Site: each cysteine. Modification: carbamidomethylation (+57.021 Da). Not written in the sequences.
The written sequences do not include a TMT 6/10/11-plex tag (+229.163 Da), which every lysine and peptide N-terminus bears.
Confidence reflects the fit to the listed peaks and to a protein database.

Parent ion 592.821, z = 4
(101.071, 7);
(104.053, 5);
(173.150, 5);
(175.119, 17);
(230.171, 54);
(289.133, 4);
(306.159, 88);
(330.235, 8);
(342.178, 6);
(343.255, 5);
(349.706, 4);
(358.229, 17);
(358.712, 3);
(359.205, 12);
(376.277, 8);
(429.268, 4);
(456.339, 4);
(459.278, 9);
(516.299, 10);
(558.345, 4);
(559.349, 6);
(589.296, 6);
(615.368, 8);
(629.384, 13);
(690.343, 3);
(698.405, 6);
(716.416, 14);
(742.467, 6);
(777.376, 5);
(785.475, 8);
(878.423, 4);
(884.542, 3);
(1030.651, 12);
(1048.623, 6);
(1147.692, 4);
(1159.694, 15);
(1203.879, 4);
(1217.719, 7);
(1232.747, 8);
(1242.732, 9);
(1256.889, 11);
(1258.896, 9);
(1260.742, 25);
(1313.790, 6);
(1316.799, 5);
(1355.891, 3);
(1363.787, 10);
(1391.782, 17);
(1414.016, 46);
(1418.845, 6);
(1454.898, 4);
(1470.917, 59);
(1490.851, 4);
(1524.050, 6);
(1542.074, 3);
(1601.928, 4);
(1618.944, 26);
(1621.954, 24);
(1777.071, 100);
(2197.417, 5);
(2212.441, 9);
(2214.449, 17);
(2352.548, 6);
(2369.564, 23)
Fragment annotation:
ion	m/z
imm. M	104.053
y(1)	175.119
cleaved tag	230.171
y(3)-NH3	342.178
b(1)	343.255
y(3)	359.205
b(2)	456.339
y(5)	589.296
y(6)	690.343
y(7)	777.376
y(8)	878.423
b(5)	1030.651
b(6)	1159.694
a(7)	1232.747
b(7)-H2O	1242.732
b(7)	1260.742
a(8)	1363.787
b(8)	1391.782
b(9)	1490.851
Candidates, best first:
1. LLCGKETMVTSTTEPSR (99%)
Mods: only the fixed ones | Elemental formula: C94[13C]8H176N24[15N]2O33S2 | Theoretical neutral mass: 2367.2544 Da | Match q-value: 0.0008 | From protein: Glucosidase 2 subunit beta (PRKCSH, P14314) | Location: 483-499 | Protein's organism: Homo sapiens

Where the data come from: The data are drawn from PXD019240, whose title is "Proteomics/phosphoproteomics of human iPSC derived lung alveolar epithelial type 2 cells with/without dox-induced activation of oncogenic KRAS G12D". This one is from Homo sapiens. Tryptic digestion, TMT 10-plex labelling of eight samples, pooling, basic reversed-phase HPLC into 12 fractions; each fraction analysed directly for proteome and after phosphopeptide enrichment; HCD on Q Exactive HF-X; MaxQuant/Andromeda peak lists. Experimental condition: strain: iPSC line with NKX2-1 GFP and SFTPC tdTomato reporters; material: iPSC-derived alveolar epithelial type 2 cells; genotype: doxycycline-inducible KRAS G12D in AAVS1; extract: whole proteome; tmt mix: doxycycline vs vehicle. Proteins were cut into peptides with trypsin. The spectra were recorded on Q Exactive HF-X. Peaks come from MaxQuant's processed lists, in which most multiply charged fragments are given as 1+.